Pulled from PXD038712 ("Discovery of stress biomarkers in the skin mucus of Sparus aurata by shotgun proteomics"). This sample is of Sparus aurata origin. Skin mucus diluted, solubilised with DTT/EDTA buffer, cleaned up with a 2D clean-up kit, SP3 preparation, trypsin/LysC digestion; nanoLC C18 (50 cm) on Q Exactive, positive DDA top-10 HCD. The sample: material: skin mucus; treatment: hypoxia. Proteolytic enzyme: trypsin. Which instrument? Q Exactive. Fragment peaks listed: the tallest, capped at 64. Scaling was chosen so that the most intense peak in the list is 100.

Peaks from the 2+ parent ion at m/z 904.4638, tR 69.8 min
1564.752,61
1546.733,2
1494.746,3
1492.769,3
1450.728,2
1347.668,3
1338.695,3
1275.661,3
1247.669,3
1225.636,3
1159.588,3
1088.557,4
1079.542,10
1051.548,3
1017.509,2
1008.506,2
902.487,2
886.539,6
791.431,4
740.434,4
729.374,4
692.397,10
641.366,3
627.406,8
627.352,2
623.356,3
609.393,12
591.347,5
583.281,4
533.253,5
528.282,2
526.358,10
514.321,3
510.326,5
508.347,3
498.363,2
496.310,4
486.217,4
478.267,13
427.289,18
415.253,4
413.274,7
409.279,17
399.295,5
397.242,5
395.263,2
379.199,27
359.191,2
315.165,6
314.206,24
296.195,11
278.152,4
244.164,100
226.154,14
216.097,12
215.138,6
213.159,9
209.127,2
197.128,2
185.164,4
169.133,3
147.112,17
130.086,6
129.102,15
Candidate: (-17.03)-QDISRPQLSAPVSSDPK, probability 99%
PTMs: cyclisation to pyroglutamate on the N-terminus | Elemental formula: C77H126N22O28 | Precursor mass error: +1.0 ppm | Intensity explained: 48% | Source protein: Envoplakin a (evpla, A0A671YGU6) | Protein positions: 486-502 | Organism: Sparus aurata | Residues whose order the peaks leave open: Q1-D2, I3-R5, P6-S9, P11-V12
Labelled peaks: 129.102 (y1-H2O); 130.086 (y1-NH3); 147.112 (y1); 169.133 (int PV-CO); 197.128 (int PV); 226.154 (y2-H2O); 244.164 (y2); 359.191 (y3); 486.217 (int PVSSD); 533.253 (y5); 583.281 (b5); 729.374 (y7); 791.431 (y15++); 1008.506 (b9); 1051.548 (a10); 1079.542 (b10); 1225.636 (y12); 1247.669 (a12); 1275.661 (b12); 1546.733 (b15-H2O); 1564.752 (b15)